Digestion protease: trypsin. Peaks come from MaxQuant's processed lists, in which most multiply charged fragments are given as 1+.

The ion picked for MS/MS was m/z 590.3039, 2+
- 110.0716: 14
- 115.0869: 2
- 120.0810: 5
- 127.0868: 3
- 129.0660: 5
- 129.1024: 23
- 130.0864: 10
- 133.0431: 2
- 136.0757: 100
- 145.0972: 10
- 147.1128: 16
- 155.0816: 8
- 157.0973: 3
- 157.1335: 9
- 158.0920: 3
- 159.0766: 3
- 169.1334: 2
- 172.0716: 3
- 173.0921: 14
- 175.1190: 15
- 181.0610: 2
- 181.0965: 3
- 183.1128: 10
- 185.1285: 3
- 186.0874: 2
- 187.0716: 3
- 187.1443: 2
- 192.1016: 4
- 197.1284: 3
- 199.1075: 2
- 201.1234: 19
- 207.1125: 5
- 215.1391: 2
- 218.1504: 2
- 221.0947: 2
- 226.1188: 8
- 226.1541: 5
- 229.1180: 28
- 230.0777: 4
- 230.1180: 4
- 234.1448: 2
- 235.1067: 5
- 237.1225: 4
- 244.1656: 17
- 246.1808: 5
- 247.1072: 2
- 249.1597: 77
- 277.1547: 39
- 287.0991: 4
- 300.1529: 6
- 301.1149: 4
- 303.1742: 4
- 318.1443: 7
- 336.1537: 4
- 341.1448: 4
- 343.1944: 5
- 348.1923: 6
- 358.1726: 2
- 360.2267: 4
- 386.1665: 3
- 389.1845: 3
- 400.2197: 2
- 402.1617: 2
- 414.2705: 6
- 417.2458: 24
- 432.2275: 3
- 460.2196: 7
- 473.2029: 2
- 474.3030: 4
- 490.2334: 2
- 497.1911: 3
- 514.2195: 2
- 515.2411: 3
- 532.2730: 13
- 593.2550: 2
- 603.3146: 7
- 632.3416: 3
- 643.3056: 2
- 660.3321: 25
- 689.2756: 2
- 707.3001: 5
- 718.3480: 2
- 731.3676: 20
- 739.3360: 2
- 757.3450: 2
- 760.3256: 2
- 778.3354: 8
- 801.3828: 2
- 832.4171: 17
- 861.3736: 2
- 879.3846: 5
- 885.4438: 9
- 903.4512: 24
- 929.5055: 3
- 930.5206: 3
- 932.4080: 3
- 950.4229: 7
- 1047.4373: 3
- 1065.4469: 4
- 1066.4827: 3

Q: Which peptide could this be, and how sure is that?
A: LYATAGADGNVK
How sure: secure, 99%

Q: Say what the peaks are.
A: 136.08 [Y immonium] | 249.16 [a2] | 277.15 [b2] | 660.33 [y7] | 417.25 [y4] | 903.45 [y10] | 129.10 [y1-H2O] | 731.37 [y8] | 832.42 [y9] | 147.11 [y1] | 173.09 [internal AT] | 532.27 [y5] | 130.09 [y1-NH3] | 145.10 [internal AT-CO] | 885.44 [y10-H2O] | 155.08 [internal AT-H2O] | 318.14 [internal YAT-H2O] | 603.31 [y6] | 348.19 [b3] | 207.11 [internal YA-CO] | 235.11 [internal YA] | 343.19 [y3-NH3] | 246.18 [y2] | 129.07 [internal AG] | 287.10 [internal DGN] | 360.23 [y3] | 336.15 [internal YAT] | 301.11 [internal GADG] | 515.24 [y5-NH3] | 172.07 [internal GN] | 159.08 [internal AD-CO] | 187.07 [internal AD] | 386.17 [internal DGNV] | 643.31 [y7-NH3] | 400.22 [y4-NH3]

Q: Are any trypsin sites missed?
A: Count: 0.